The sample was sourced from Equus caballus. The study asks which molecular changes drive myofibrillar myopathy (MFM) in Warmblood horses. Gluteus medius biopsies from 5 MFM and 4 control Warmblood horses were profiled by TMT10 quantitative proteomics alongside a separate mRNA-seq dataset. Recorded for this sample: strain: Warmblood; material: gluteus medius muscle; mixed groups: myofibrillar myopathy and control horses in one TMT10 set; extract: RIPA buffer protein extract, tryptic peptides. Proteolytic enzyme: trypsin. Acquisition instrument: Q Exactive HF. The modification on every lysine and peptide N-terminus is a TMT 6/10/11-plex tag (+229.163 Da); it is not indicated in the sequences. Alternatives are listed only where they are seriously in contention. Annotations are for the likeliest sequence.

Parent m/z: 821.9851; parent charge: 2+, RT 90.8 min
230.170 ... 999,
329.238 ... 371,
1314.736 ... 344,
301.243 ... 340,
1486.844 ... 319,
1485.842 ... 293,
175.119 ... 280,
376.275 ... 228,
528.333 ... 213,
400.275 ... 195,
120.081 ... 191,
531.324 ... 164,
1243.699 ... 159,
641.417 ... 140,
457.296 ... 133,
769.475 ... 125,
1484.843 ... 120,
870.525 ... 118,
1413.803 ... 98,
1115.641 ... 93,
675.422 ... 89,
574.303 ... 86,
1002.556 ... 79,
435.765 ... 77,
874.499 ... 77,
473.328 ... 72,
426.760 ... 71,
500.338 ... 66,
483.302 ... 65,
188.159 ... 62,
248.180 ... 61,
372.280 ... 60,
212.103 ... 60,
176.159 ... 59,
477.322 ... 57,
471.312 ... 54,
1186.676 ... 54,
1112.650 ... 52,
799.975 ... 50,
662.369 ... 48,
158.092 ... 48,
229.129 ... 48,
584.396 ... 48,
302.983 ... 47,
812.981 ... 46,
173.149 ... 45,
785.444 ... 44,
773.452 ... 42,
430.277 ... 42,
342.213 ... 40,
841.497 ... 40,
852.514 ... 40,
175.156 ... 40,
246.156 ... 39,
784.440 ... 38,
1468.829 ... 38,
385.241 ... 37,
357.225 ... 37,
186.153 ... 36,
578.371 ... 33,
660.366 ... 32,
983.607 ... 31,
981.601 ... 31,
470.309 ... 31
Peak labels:
m/z 175.119: y1
m/z 246.156: y2
m/z 430.277: y4
m/z 531.324: y5
m/z 660.366: y6
m/z 773.452: y7
m/z 874.499: y8
m/z 1002.556: y9
m/z 1115.641: y10
m/z 1186.676: y11
m/z 1243.699: y12
m/z 1314.736: y13
m/z 329.238: b1
m/z 400.275: b2
m/z 457.296: b3
m/z 528.333: b4
m/z 641.417: b5
m/z 769.475: b6
m/z 870.525: b7
m/z 983.607: b8
m/z 1112.650: b9
m/z 158.092: y1-NH3
m/z 229.129: y2-NH3
m/z 342.213: y3-NH3
m/z 852.514: b7-H2O
m/z 301.243: a1
m/z 372.280: a2
m/z 500.338: a4
m/z 812.981: parent-H2O²⁺
m/z 230.170: cleaved tag
Candidates:
* VAGALQTIETALAR	99%
Molecular formula: C69[13C]4H128N19[15N]O22; Monoisotopic mass: 1641.9617 Da; Bonds covered: 12 of 13; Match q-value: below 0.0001; Protein: FAD synthase (FLAD1, A0A9L0TAM0); Protein positions: 337-350; Organism: Equus caballus; Observed mass: 1641.956 Da; Residues the ladder does not order: A11-L12